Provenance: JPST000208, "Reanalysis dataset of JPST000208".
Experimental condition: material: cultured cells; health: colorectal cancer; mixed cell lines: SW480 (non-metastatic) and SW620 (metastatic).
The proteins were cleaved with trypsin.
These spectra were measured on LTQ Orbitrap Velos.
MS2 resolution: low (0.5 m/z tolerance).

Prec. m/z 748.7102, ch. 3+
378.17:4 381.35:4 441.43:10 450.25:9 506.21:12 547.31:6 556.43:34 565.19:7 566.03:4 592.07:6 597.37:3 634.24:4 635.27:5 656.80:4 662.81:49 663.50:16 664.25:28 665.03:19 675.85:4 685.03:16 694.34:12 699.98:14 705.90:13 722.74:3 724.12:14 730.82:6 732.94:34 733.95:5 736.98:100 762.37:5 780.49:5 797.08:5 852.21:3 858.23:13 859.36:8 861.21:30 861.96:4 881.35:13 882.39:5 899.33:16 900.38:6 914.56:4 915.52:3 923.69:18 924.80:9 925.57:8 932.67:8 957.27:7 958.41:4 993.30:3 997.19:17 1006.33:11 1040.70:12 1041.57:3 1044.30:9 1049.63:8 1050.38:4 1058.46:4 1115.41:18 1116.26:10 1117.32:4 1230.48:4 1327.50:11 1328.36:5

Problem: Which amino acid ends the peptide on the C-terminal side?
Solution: Lysine, K.

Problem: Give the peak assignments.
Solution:
597.37: y5
858.23: y7
957.27: y8
1044.30: y9
1115.41: y10
1230.48: y11
1327.50: y12
664.25: y12++
732.94: y13++
797.08: y14++
861.21: y15++
662.81: y17+++
705.90: y18+++
780.49: b6
565.19: b9++
932.67: b16++
1006.33: b17++
1049.63: b18++
378.17: b3-H2O
506.21: b4-H2O
634.24: b5-H2O
762.37: b6-H2O
899.33: b7-H2O
556.43: b9-H2O++
685.03: b12-H2O++
859.36: y7 isotope
958.41: y8 isotope
1116.26: y10 isotope
1328.36: y12 isotope

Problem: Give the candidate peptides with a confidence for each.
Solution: EEHKKKHPDASVNFSEFSK, probability 99%

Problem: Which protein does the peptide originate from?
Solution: High mobility group protein B1 (HMGB1, P09429), residues 25 to 43.